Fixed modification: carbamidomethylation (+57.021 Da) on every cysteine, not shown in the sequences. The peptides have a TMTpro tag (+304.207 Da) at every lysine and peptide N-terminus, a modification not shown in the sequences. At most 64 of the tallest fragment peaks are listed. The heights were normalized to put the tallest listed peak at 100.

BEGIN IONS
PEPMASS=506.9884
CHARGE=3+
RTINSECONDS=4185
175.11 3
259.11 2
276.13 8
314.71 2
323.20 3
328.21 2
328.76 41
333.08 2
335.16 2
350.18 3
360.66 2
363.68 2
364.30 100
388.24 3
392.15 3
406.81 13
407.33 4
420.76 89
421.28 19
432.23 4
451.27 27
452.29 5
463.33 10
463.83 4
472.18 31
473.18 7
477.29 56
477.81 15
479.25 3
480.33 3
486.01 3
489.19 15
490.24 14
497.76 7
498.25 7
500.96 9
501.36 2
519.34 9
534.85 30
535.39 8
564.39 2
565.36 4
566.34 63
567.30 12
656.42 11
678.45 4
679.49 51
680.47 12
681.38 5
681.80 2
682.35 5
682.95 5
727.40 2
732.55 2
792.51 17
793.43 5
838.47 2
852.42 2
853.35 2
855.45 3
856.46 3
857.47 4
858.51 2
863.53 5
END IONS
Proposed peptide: TLHALLDK
Assignment confidence: 0.99
Calculated monoisotopic mass: 1517.9427 Da; Precursor mass error: +0.5 ppm; Bonds covered: 6 of 7; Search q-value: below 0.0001; Species: Streptomyces formicae; Residues whose order the peaks leave open: T1-L2
What each peak is: 451.27 = y1; 566.34 = y2; 679.49 = y3; 792.51 = y4; 863.53 = y5; 432.23 = y5++; 519.34 = b2; 656.42 = b3; 328.76 = b3++; 727.40 = b4; 364.30 = b4++; 420.76 = b5++; 477.29 = b6++; 534.85 = b7++; 452.29 = y1 M+1; 567.30 = y2 M+1; 680.47 = y3 M+1; 793.43 = y4 M+1

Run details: The sample was taken from Streptomyces formicae. Sample conditions: material: whole-cell biomass; medium: SFM agar; time: 5 days growth. Proteolysis was carried out with trypsin. Mass spectrometer Orbitrap Eclipse, fragmentation CID. Fragment m/z values are accurate only to about 0.5.